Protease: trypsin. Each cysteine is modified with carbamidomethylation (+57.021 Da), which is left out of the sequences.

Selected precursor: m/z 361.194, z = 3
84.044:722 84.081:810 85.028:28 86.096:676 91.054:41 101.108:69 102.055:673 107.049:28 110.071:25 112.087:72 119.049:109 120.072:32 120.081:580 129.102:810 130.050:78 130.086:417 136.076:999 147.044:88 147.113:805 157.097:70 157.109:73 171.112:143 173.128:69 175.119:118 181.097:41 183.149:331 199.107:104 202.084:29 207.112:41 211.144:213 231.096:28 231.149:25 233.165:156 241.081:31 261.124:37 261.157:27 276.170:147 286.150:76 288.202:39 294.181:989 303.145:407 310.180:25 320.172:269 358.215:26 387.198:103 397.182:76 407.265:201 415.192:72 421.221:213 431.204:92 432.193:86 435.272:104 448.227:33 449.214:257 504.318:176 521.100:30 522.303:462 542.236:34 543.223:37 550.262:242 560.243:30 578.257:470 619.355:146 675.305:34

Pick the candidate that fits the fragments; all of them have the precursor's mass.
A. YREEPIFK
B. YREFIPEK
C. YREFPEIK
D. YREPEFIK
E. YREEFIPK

Option A. Number of matched b and y ions: 8 for A, 3 for B, 3 for C, 5 for D and 5 for E.

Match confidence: confident, 99%
Annotation:
Y immonium 136.076
y2 294.181
K-NH3 immonium 84.081
y1-H2O 129.102
y1 147.113
E-H2O immonium 84.044
L/I immonium 86.096
E immonium 102.055
F immonium 120.081
b4 578.257
y1-NH3 130.086
b2-NH3 303.145
int(PI-CO) 183.149
b2 320.172
b3 449.214
a4 550.262
int(PI) 211.144
a3 421.221
y3 407.265
y4 504.318
int(IF-CO) 233.165
y2-H2O 276.170
b3-H2O 431.204
int(REE-H2O) 397.182
int(RE) 286.150
int(REE) 415.192
R-NH3 immonium 112.087
K immonium 101.108
b5 675.305
b4-H2O 560.243
int(IF) 261.157
int(PIF) 358.215